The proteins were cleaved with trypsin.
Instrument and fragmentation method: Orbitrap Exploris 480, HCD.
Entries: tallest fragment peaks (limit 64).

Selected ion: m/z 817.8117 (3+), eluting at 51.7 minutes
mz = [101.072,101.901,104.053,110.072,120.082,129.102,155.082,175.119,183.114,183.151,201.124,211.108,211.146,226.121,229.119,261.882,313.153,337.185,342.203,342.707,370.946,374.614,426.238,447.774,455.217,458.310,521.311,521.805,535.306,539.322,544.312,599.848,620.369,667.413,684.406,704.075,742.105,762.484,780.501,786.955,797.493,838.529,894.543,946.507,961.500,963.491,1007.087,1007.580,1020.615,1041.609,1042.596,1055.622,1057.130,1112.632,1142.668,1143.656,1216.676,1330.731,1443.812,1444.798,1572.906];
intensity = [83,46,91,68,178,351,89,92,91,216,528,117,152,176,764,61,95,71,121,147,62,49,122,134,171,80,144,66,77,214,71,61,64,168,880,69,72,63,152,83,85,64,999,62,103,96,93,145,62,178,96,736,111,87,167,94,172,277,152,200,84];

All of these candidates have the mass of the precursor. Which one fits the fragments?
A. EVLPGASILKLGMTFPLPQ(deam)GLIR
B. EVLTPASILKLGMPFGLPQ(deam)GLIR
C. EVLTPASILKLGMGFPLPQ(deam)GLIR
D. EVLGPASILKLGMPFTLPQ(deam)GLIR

A fits best. b and y ion matches: 16 for A, 8 for B, 12 for C and 11 for D.

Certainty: 95%
Labelled peaks: 104.053 Imm-M | 120.082 Imm-F | 155.082 int PG | 175.119 y1 | 183.151 int LP-28 | 201.124 a2 | 211.108 b2-18 | 211.146 int LP | 226.121 int PGA | 229.119 b2 | 313.153 int PGAS | 342.203 b3 | 342.707 y6^2 | 426.238 int PGASI | 447.774 y8^2 | 458.310 y4 | 521.311 y9^2 | 539.322 int PGASIL | 684.406 y6 | 704.075 y20^3 | 797.493 y7 | 894.543 y8 | 1007.087 y19^2 | 1007.580 y19^2 iso1 | 1041.609 y9 | 1055.622 y20^2 | 1142.668 y10 | 1330.731 y12 | 1443.812 y13